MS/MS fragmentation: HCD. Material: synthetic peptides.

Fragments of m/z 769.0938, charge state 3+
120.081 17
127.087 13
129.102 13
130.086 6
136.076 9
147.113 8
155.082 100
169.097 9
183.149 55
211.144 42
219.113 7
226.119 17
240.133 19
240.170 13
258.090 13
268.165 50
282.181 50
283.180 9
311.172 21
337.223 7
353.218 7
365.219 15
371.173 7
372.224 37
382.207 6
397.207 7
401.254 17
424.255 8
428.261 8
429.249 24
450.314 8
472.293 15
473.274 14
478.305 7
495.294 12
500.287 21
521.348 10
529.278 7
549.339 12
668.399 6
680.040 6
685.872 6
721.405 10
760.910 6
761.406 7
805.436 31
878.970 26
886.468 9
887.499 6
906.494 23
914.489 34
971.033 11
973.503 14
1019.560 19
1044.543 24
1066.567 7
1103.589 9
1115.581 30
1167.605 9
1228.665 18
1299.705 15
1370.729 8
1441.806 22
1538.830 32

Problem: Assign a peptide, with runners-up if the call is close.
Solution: PGLPLAFAPAAALAASGRAETPQK
Confidence in the match: almost certain, 99%

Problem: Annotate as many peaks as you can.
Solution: 120.081 = immonium F; 127.087 = a2; 129.102 = y1-H2O; 130.086 = y1-NH3; 147.113 = y1; 155.082 = b2; 169.097 = internal AP; 183.149 = internal LP-CO; 211.144 = internal LP; 219.113 = internal AF; 226.119 = internal PQ; 240.133 = internal APA; 240.170 = a3; 268.165 = b3; 282.181 = internal PLA; 311.172 = internal APAA; 337.223 = a4; 365.219 = b4; 372.224 = y3; 424.255 = internal PAAAL; 429.249 = internal PLAF; 473.274 = y4; 478.305 = b5; 495.294 = internal PAAALA; 500.287 = internal PLAFA; 521.348 = a6; 549.339 = b6; 680.040 = y21³⁺; 685.872 = y14²⁺; 760.910 = y16-H2O²⁺; 761.406 = y16-NH3²⁺; 805.436 = y17²⁺; 878.970 = y18²⁺; 886.468 = y8; 914.489 = y19²⁺; 971.033 = y20²⁺; 973.503 = y9; 1019.560 = y21²⁺; 1044.543 = y10; 1115.581 = y11; 1228.665 = y12; 1299.705 = y13; 1370.729 = y14; 1538.830 = y16